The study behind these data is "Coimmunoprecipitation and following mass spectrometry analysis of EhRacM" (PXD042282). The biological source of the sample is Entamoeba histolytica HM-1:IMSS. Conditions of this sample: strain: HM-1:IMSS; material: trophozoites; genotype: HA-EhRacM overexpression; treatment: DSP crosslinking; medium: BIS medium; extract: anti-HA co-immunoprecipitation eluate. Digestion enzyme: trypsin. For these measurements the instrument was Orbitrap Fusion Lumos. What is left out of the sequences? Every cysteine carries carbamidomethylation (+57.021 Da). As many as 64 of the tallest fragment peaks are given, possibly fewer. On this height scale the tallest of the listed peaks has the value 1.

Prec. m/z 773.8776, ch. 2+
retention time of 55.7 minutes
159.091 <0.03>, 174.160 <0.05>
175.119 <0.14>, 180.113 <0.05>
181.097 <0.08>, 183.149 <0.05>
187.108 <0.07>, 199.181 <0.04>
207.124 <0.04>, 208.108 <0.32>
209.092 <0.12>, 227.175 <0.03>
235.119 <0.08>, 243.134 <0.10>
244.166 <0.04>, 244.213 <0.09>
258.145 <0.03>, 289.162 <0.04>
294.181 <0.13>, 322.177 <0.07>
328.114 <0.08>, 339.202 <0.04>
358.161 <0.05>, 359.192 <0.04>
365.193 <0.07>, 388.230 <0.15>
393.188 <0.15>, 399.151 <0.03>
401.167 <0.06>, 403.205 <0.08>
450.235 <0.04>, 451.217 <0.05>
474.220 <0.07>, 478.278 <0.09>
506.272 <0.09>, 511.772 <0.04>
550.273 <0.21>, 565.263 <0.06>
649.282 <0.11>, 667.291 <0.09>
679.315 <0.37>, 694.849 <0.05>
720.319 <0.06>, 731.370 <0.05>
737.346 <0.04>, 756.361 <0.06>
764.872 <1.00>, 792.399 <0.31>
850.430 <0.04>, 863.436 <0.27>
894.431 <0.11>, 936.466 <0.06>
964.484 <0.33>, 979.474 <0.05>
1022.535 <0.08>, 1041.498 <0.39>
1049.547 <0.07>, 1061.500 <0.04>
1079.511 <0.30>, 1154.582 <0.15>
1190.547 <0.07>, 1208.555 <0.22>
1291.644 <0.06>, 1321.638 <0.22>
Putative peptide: QPIEDTAIEFNNR (0.99)
Modified residues: none
Matched intensity: 62%
Protein: LIM zinc finger domain containing protein (EHI_001070, C4M1I7)
Location: 97-109
Precursor neutral mass: 1545.741 Da
Stretches of unproven order: Q1-P2
Interpreted peaks:
  175.119 y1
  208.108 b2-H2O
  209.092 b2-NH3
  243.134 int(IE)
  289.162 y2
  322.177 b3-NH3
  339.202 b3
  358.161 int(IED)
  403.205 y3
  450.235 b4-H2O
  451.217 b4-NH3
  550.273 y4
  565.263 b5-H2O
  667.291 b6-NH3
  679.315 y5
  737.346 b7-H2O
  764.872 p-H2O++
  792.399 y6
  850.430 b8-H2O
  863.436 y7
  964.484 y8
  979.474 b9-H2O
  1061.500 y9-H2O
  1079.511 y9
  1190.547 y10-H2O
  1208.555 y10
  1321.638 y11